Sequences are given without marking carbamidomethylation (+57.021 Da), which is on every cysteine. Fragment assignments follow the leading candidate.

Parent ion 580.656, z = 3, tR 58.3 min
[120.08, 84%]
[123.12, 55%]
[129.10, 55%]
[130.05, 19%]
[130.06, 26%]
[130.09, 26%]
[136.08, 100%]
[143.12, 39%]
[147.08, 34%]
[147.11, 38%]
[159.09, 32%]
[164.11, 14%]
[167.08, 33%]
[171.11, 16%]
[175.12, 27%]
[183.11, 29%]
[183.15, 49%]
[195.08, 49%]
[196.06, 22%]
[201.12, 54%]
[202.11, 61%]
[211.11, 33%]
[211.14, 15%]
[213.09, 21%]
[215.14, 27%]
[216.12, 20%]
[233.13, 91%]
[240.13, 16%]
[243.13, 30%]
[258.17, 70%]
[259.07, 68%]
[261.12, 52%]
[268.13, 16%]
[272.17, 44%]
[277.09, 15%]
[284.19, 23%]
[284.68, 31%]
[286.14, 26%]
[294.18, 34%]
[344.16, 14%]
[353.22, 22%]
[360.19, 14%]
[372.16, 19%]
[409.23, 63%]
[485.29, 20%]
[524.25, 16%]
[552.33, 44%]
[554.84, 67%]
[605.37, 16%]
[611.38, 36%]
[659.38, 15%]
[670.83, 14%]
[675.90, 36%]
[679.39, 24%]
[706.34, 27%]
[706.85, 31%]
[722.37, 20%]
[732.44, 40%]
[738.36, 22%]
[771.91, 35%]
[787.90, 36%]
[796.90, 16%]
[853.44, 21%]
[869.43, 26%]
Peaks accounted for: 147.11 y1 +K, 294.18 y2 +F, 605.37 y5 +PTL, 554.84 y9 2+, 611.38 y10 2+ +L, 675.90 y11 2+ +E, 732.44 y12 2+ +I, 277.09 b2 +EM(ox), 129.10 y1-H2O, 130.09 y1-NH3, 213.09 b2-CH4SO, 259.07 b2-H2O, 372.16 b3-H2O, 120.08 immonium F
Matches:
1. EM(ox)IELPLRHPTLFK, 99%
Modifications: oxidation on M2
Calculated mass: 1738.9440 Da
Matched intensity: 25%
Bonds covered: 7 of 13
Source protein: Uncharacterized protein (Esi_0010_0010, D8LBW0)
Observed mass: 1738.946 Da

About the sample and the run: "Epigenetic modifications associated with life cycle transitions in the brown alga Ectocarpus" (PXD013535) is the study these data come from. organism=Ectocarpus siliculosus. The sample: strain: Ec32; material: histones from isolated nuclei; extract: acid-extracted histones, SDS-PAGE gel band, protease digest. Proteins were subjected to digestion with trypsin. Instrument = Q Exactive HF-X; fragmentation = HCD.